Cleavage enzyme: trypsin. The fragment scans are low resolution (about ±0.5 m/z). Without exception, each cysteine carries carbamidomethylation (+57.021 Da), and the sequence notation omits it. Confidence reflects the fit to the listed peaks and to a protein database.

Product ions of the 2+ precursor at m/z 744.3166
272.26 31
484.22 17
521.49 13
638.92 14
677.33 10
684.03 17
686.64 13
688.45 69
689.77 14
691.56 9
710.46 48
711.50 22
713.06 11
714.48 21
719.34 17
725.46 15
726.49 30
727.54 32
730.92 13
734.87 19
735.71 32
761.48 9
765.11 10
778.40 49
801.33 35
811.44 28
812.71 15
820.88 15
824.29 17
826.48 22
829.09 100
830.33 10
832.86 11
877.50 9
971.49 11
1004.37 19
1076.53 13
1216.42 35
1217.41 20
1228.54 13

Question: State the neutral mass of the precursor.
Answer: Taking the proton mass 1.00728 off the m/z and then multiplying by 2 gives 1486.619 Da.

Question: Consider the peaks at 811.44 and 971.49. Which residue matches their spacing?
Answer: A gap of 160.05 fits cysteine (C) with carbamidomethylation, residue mass 160.03.

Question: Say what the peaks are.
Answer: 272.26 y2; 484.22 y4; 677.33 b5; 710.46 y6; 711.50 y6 isotope; 735.71 precursor-18(2+); 778.40 b6; 811.44 y7; 971.49 y8; 1004.37 b8; 1216.42 b10; 1217.41 b10 isotope; 1228.54 y10

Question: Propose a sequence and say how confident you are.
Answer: CVEQCTPEPDPR
Match confidence: confident
Close rivals: n/a

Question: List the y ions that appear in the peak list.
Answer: y2, y4, y6, y7, y8 and y10.

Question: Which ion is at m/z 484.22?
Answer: m/z 484.22: y4, the last 4 residues (PDPR), charge 1+.

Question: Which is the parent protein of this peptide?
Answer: SPARC/Testican calcium-binding domain-containing protein (A0A8W8LPJ0), residues 129 to 140; the same sequence is also encoded elsewhere (other genes: 4).

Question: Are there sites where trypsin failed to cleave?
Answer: None.